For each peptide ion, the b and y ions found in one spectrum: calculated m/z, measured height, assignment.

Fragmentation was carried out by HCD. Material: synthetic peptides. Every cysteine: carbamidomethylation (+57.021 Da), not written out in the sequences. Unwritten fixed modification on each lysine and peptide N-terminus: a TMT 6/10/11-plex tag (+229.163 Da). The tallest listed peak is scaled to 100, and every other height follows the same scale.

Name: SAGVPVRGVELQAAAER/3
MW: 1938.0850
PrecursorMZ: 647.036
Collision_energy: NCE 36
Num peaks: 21
175.1190 88 y(1)
445.2608 25 b(3)
448.7794 25 b(7)(2+)
517.2729 25 y(5)
544.3292 100 b(4)
591.3456 50 b(10)(2+)
645.3315 25 y(6)
647.8876 25 b(11)(2+)
698.3888 25 y(13)(2+)
711.9169 62 b(12)(2+)
740.4504 12 b(6)
747.4355 50 b(13)(2+)
747.9230 38 y(14)(2+)
758.4155 38 y(7)
776.4337 12 y(15)(2+)
782.9540 50 b(14)(2+)
811.9523 25 y(16)(2+)
818.4726 38 b(15)(2+)
882.9939 50 b(16)(2+)
887.4581 38 y(8)
1043.5480 50 y(10)

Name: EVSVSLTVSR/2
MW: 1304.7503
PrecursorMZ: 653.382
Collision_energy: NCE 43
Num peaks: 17
175.1190 100 y(1)
262.1510 21 y(2)
359.2128 100 b(1)
361.2194 9 y(3)
458.2812 54 b(2)
462.2671 10 y(4)
474.2797 3 y(9)(2+)
545.3132 99 b(3)
575.3511 8 y(5)
662.3832 10 y(6)
731.4137 75 b(5)
761.4516 4 y(7)
844.4977 12 b(6)
848.4836 13 y(8)
945.5454 4 b(7)
947.5520 11 y(9)
1131.6459 4 b(9)

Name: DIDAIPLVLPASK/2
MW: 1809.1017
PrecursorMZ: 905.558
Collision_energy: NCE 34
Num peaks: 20
345.1971 14 b(1)
376.2757 9 y(1)
458.2812 8 b(2)
463.3078 12 y(2)
534.3448 2 y(3)
573.3082 50 b(3)
631.3976 87 y(4)
644.3453 76 b(4)
744.4817 27 y(5)
757.4293 100 b(5)
843.5501 8 y(6)
854.4821 4 b(6)
956.6342 3 y(7)
967.5662 8 b(7)
1053.6869 73 y(8)
1066.6345 10 b(8)
1166.7710 4 y(9)
1179.7186 9 b(9)
1237.8081 6 y(10)
1352.8351 2 y(11)

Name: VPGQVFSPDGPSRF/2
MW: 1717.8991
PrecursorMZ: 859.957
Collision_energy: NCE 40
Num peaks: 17
322.1874 2 y(2)
329.2386 48 b(1)
483.3128 2 b(3)
506.2722 3 y(4)
563.2936 100 y(5)
611.3714 8 b(4)
678.3206 1 y(6)
710.4398 6 b(5)
775.3734 5 y(7)
857.5082 3 b(6)
862.4053 6 y(8)
944.5403 1 b(7)
1009.4738 5 y(9)
1108.5422 2 y(10)
1156.6200 2 b(9)
1293.6222 2 y(12)
1390.6750 17 y(13)

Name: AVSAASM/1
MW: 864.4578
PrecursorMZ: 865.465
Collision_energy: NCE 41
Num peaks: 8
150.0583 1 y(1)
237.0903 5 y(2)
301.2073 100 b(1)
400.2757 67 b(2)
487.3078 63 b(3)
558.3448 52 b(4)
629.3820 36 b(5)
716.4140 10 b(6)

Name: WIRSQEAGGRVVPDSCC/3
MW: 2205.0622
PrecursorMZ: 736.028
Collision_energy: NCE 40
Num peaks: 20
179.0485 100 y(1)
339.0791 45 y(2)
343.2210 20 b(3)(2+)
386.7370 5 b(4)(2+)
416.2495 36 b(1)
426.1112 11 y(3)
450.7663 4 b(5)(2+)
515.2876 22 b(6)(2+)
529.3336 19 b(2)
550.8062 5 b(7)(2+)
579.3169 8 b(8)(2+)
607.8276 15 b(9)(2+)
638.1909 41 y(5)
685.8782 18 b(10)(2+)
735.4124 7 b(11)(2+)
772.4667 5 b(4)
784.9466 5 b(12)(2+)
890.9865 18 b(14)(2+)
1106.4717 8 y(10)
1177.5089 8 y(11)

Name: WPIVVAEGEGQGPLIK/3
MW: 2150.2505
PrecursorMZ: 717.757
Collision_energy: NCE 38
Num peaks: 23
350.2520 10 y(4)(2+)
376.2757 100 y(1)
378.7627 1 y(5)(2+)
416.2495 45 b(1)
489.3598 59 y(2)
513.3023 4 b(2)
602.4438 19 y(3)
626.3864 38 b(3)
699.4966 51 y(4)
725.4548 82 b(4)
756.5181 55 y(5)
824.5232 47 b(5)
884.5767 4 y(6)
895.5603 24 b(6)
941.5981 8 y(7)
1024.6029 15 b(7)
1081.6244 7 b(8)
1127.6622 3 y(9)
1210.6670 6 b(9)
1256.7048 1 y(10)
1267.6884 4 b(10)
1395.7469 2 b(11)
1452.7684 3 b(12)

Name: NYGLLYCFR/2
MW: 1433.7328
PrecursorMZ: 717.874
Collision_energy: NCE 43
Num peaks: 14
175.1190 93 y(1)
322.1874 18 y(2)
344.2131 42 b(1)
482.2180 7 y(3)
507.2765 17 b(2)
564.2979 72 b(3)
645.2814 13 y(4)
677.3820 100 b(4)
758.3654 11 y(5)
790.4661 59 b(5)
928.4709 23 y(7)
953.5294 7 b(6)
1091.5343 12 y(8)
1260.6284 9 b(8)

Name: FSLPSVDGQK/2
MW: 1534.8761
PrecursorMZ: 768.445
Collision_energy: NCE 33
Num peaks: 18
376.2757 31 y(1)
377.2386 33 b(1)
464.2707 61 b(2)
480.2716 6 y(7)(2+)
504.3343 5 y(2)
561.3558 96 y(3)
577.3547 82 b(3)
674.4075 2 b(4)
676.3827 18 y(4)
761.4395 8 b(5)
775.4511 5 y(5)
860.5079 6 b(6)
862.4832 9 y(6)
959.5359 100 y(7)
975.5349 44 b(7)
1032.5563 2 b(8)
1072.6200 12 y(8)
1159.6520 18 y(9)

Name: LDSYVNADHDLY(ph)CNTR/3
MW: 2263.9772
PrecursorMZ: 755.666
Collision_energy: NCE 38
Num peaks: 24
175.1190 27 y(1)
276.1666 14 y(2)
343.2543 16 b(1)
390.2096 10 y(3)
458.2812 37 b(2)
545.3132 52 b(3)
550.2402 19 y(4)
579.7235 32 y(8)(2+)
622.8091 10 b(9)(2+)
637.2370 4 y(9)(2+)
672.7556 6 y(10)(2+)
680.3226 29 b(10)(2+)
708.3766 100 b(4)
736.8646 6 b(11)(2+)
793.2698 24 y(5)
807.4450 44 b(5)
858.3794 4 b(12)(2+)
906.3539 46 y(6)
921.4879 31 b(6)
992.5250 13 b(7)
1021.3809 53 y(7)
1107.5520 44 b(8)
1158.4398 14 y(8)
1344.5038 3 y(10)

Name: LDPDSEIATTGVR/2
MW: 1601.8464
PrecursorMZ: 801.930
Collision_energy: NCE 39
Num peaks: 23
175.1190 24 y(1)
274.1874 2 y(2)
331.2088 4 y(3)
343.2543 19 b(1)
432.2565 4 y(4)
458.2812 100 b(2)
533.3042 3 y(5)
555.3340 1 b(3)
604.3413 4 y(6)
670.3609 16 b(4)
717.4254 10 y(7)
757.3929 3 b(5)
846.4680 1 y(8)
886.4355 21 b(6)
933.5000 35 y(9)
999.5196 6 b(7)
1048.5270 2 y(10)
1070.5568 5 b(8)
1145.5797 85 y(11)
1171.6044 2 b(9)
1260.6067 8 y(12)
1272.6521 1 b(10)
1329.6736 2 b(11)

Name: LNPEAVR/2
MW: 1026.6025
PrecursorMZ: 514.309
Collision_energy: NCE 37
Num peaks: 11
175.1190 100 y(1)
274.1874 5 y(2)
343.2543 31 b(1)
345.2245 41 y(3)
457.2972 76 b(2)
474.2671 2 y(4)
571.3198 32 y(5)
683.3926 61 b(4)
685.3628 35 y(6)
754.4297 76 b(5)
853.4981 23 b(6)

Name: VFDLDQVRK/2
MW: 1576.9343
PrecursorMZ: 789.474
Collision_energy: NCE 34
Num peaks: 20
329.2386 70 b(1)
376.2757 77 y(1)
380.2556 41 y(4)(2+)
437.7690 5 y(5)(2+)
476.3070 17 b(2)
494.3111 84 y(6)(2+)
532.3768 7 y(2)
591.3340 100 b(3)
601.8402 17 b(8)(2+)
625.3588 8 y(8)(2+)
704.4180 8 b(4)
759.5038 92 y(4)
819.4450 74 b(5)
874.5308 7 y(5)
947.5035 13 b(6)
987.6149 58 y(6)
1046.5720 9 b(7)
1102.6418 12 y(7)
1202.6731 6 b(8)
1249.7102 41 y(8)